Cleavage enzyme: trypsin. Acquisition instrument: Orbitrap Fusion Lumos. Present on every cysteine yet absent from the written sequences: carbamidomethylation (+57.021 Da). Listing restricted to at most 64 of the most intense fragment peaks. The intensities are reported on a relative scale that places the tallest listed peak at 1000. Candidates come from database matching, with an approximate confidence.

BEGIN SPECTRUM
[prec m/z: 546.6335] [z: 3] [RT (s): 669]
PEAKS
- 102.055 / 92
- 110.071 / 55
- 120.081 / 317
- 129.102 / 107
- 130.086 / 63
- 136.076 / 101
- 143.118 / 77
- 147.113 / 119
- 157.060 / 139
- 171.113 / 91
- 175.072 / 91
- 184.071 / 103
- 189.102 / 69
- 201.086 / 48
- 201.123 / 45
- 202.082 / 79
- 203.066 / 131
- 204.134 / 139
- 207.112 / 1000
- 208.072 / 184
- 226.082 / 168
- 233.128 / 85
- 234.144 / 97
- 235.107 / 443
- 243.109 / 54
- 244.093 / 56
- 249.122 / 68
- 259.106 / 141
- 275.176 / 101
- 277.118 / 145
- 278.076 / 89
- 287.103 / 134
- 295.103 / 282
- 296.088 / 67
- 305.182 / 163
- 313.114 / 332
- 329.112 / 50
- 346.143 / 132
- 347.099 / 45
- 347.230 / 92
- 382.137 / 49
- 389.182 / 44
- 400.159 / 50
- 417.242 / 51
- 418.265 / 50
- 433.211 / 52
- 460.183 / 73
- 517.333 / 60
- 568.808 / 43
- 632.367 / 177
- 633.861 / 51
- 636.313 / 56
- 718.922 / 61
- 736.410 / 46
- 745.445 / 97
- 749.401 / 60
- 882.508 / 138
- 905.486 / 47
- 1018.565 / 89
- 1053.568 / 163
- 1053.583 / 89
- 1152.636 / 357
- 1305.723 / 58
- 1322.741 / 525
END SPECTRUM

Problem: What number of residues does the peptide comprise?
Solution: 16 residues in total.

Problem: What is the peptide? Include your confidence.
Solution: SDIGLVGNHIDVLTGK, almost certain

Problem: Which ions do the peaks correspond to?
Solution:
1322.74,y13
1152.64,y11
632.37,y6
1053.57,y10
305.18,y3
204.13,y2
882.51,y8
203.07,b2
147.11,y1
129.10,y1-H2O
745.45,y7
175.07,a2
130.09,y1-NH3
517.33,y5
1305.72,y13-NH3
110.07,H immonium
418.27,y4
201.12,y4-NH3^2+

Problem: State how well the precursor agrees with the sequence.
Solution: The theoretical value, m/z 546.6334, yields a relative error of +0.1 ppm.